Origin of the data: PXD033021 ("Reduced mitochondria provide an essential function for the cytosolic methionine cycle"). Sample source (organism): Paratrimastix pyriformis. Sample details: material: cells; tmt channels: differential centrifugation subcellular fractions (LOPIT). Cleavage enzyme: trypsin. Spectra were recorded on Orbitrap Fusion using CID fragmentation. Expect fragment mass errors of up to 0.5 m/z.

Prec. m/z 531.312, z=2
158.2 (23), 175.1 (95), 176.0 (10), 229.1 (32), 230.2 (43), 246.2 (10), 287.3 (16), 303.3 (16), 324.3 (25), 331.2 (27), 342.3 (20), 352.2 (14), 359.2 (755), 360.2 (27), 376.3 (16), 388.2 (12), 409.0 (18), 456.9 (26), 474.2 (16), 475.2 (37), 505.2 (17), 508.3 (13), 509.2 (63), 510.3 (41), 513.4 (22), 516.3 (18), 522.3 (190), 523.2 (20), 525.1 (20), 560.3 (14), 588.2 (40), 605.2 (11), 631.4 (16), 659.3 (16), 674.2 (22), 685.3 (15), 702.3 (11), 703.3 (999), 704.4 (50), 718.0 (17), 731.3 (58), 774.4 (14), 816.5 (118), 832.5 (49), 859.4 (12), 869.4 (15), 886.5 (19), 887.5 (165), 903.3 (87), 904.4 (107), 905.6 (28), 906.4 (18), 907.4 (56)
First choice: (tmt)-TGSIDLAR (very high, 99%)
Elemental formula: C42[13C]4H81N12[15N]O15
Calculated mass: 1060.6080 Da
Intensity explained: 73%
Cleavages seen: 7 of 7
Protein match: BOS complex subunit NCLN (PAPYR_1996, A0ABQ8UQJ0)
Position in protein: 478-485
Taxon: Paratrimastix pyriformis
Measured neutral mass: 1060.609 Da
Peak labels: 175.1 (y1), 359.2 (y3), 674.2 (y6), 731.3 (y7), 331.2 (b1), 475.2 (b3), 588.2 (b4), 703.3 (b5), 816.5 (b6), 887.5 (b7), 158.2 (y1-NH3), 229.1 (y2-NH3), 522.3 (precursor-H2O(2+)), 704.4 (b5 13C)